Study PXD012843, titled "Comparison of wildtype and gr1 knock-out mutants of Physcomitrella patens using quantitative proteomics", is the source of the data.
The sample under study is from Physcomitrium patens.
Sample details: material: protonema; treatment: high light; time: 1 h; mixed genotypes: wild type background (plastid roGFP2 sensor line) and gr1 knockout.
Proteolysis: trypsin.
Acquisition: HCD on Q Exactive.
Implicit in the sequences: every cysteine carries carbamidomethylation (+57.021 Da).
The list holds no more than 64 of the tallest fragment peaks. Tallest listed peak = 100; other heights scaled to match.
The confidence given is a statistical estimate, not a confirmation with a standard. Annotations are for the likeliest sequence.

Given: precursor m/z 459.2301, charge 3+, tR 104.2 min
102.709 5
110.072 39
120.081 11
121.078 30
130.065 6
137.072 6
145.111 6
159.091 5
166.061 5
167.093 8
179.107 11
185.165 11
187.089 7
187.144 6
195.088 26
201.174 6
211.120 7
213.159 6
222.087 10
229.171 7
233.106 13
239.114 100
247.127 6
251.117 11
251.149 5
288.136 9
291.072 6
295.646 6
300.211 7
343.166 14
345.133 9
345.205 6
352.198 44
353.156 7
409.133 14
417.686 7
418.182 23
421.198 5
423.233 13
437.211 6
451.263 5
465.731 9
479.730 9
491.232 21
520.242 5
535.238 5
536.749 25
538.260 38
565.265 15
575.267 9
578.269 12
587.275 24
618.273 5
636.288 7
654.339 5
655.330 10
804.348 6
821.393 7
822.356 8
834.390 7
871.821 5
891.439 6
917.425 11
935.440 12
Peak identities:
239.114,b2
352.198,b3
423.233,b4
538.260,b5
821.393,b7
479.730,b8²⁺
536.749,b9²⁺
587.275,b10²⁺
935.440,y8-H2O
578.269,b10-H2O²⁺
211.120,a2
251.149,int. HL
353.156,int. HNT
421.198,int. PWH
437.211,int. HLAD
535.238,int. PWHN
636.288,int. PWHNT
110.072,imm(H)
159.091,imm(W)
Candidates, best first:
  THLADPWHNTIA, probability 99%
Elemental formula: C62H90N18O18 | Theoretical neutral mass: 1374.6680 Da | Precursor mass error: +0.3 ppm | Share of listed intensity explained: 46% | Backbone bonds with an ion: 8 of 11